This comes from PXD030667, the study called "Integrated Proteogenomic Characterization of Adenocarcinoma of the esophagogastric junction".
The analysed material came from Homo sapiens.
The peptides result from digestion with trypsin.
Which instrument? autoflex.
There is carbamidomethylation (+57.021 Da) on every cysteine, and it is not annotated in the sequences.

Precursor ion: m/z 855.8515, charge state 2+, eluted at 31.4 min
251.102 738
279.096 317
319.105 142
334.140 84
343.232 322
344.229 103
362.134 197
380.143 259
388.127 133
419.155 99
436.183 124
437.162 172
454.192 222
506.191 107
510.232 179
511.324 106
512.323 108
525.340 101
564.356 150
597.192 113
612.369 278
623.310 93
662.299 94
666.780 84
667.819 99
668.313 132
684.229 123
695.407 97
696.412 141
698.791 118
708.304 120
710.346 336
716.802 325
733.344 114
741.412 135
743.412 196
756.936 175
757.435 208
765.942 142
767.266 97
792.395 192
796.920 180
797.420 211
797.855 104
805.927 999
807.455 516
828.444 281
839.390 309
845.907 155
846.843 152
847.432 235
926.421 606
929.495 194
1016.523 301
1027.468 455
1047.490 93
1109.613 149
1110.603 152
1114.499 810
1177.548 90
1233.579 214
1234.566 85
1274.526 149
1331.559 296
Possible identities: {"DYTGCSTSESLS[+79.9663]PVK": 0.99}
Modified residues: phosphorylation on S12
Molecular formula: C67H108N17O31PS
Calculated mass: 1709.6855 Da
Precursor error: +1.7 ppm
Intensity explained: 57%
Protein match: Myelin protein zero-like protein 1 (MPZL1, O95297)
Residues: 199-213
Residues whose order the peaks leave open: D1-Y2, P13-K15
Matched peaks: 343.232 -> y3+; 510.232 -> y4+; 623.310 -> y5+; 710.346 -> y6+; 839.390 -> y7+; 926.421 -> y8+; 1027.468 -> y9+; 1114.499 -> y10+; 1274.526 -> y11+; 1331.559 -> y12+; 716.802 -> y13++; 279.096 -> b2+; 380.143 -> b3+; 437.162 -> b4+; 597.192 -> b5+; 684.229 -> b6+; 525.340 -> y5-H3PO4+; 612.369 -> y6-H3PO4+; 741.412 -> y7-H3PO4+; 828.444 -> y8-H3PO4+; 929.495 -> y9-H3PO4+; 1016.523 -> y10-H3PO4+; 1233.579 -> y12-H3PO4+; 667.819 -> y13-H3PO4++; 362.134 -> b3-H2O+; 419.155 -> b4-H2O+; 767.266 -> b7-H2O+; 251.102 -> a2+; 846.843 -> precursor-H2O++; 319.105 -> int TGC